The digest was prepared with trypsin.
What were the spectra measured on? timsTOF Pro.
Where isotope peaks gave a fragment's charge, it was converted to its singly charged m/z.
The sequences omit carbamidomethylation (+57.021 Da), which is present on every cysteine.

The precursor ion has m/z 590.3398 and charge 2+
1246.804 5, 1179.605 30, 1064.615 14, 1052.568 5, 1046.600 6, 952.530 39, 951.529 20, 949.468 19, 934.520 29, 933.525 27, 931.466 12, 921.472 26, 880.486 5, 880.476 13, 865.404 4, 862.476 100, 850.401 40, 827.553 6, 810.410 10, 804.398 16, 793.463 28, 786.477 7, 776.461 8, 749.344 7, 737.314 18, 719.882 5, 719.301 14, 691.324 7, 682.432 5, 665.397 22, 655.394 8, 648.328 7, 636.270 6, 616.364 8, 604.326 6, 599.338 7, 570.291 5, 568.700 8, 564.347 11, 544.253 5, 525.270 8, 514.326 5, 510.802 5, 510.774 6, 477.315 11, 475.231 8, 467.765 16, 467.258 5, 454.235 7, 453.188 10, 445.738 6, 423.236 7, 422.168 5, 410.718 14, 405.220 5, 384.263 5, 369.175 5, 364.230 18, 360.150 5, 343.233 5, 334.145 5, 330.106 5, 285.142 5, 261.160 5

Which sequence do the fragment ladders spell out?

The precursor at m/z 590.3398, charge 2+, has a neutral mass of 1178.665 Da.

b-ion series, N-terminus onward, starting at 1.007 (a proton):
b? 364.230: +363.223 = an unresolved gap
b? 477.315: +113.085 = L/I
b? 564.347: +87.032 = S
b? 665.397: +101.050 = T
b? 793.463: +128.066 = Q
b? 880.486: +87.023 = S
b? 951.529: +71.043 = A
b? 1064.615: +113.086 = L/I
MH+ less water exceeds the last b ion by 97.05, corresponding to P

Reading, N- to C-terminus: <gap 363.223>LSTQSALP (unresolved stretches are given as masses). Each L may be isoleucine.

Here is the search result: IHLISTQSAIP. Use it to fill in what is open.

363.223 = IHL (calculated 363.227)
The peptide's calculated mass is 1178.666 Da.

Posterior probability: 0.99
Ions assigned: 862.476: b8-H2O, 793.463: b7, 933.525: b9-H2O, 665.397: b6, 951.529: b9, 364.230: b3, 1064.615: b10, 564.347: b5, 477.315: b4, 1046.600: b10-H2O, 467.258: b9-H2O++, 880.486: b8